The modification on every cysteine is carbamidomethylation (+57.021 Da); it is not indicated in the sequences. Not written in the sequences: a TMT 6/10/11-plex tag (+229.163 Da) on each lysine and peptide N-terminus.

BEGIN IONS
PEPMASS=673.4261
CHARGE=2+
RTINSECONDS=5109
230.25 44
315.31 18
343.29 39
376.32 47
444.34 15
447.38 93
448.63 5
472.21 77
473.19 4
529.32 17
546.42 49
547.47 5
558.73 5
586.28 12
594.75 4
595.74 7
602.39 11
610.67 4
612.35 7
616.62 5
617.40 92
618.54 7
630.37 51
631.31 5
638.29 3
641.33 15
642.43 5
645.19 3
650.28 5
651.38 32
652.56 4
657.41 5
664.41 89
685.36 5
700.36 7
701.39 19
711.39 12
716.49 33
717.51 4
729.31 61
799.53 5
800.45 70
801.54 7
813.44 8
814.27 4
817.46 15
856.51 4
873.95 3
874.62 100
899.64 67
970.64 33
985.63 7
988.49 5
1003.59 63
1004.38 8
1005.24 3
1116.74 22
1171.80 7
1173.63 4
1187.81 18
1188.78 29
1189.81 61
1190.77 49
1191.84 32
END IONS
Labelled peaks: 376.32 (y1), 447.38 (y2), 546.42 (y3), 617.40 (y4), 716.49 (y5), 817.46 (y6), 874.62 (y7), 1003.59 (y8), 343.29 (b1), 472.21 (b2), 529.32 (b3), 630.37 (b4), 729.31 (b5), 800.45 (b6), 899.64 (b7), 970.64 (b8), 799.53 (y6-H2O), 856.51 (y7-H2O), 985.63 (y8-H2O), 612.35 (b4-H2O), 711.39 (b5-H2O), 315.31 (a1), 444.34 (a2), 602.39 (a4), 701.39 (a5), 664.41 (prec-H2O^2), 473.19 (b2+i), 547.47 (y3+i), 618.54 (y4+i), 631.31 (b4+i), 717.51 (y5+i), 801.54 (b6+i)
Best candidate: LEGTVAVAK
Confidence: 99%
Modifications: only the fixed ones
Error: -0.4 ppm
Share of listed intensity explained: 72%
Bond coverage: 8 of 8
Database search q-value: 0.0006
From protein: mitogen-activated protein kinase kinase (PAPYR_6804, A0ABQ8ULM3)
Location: 1082-1090
Taxon: Paratrimastix pyriformis
Observed mass: 1344.838 Da
Order not fixed by the main ion series: none

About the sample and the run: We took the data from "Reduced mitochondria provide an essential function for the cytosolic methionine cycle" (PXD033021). Species: Paratrimastix pyriformis. The sample: material: cells; tmt channels: differential centrifugation subcellular fractions (LOPIT). Digested with trypsin. Acquired on Orbitrap Fusion with CID. Fragment masses are of low resolution, good to about 0.5 m/z.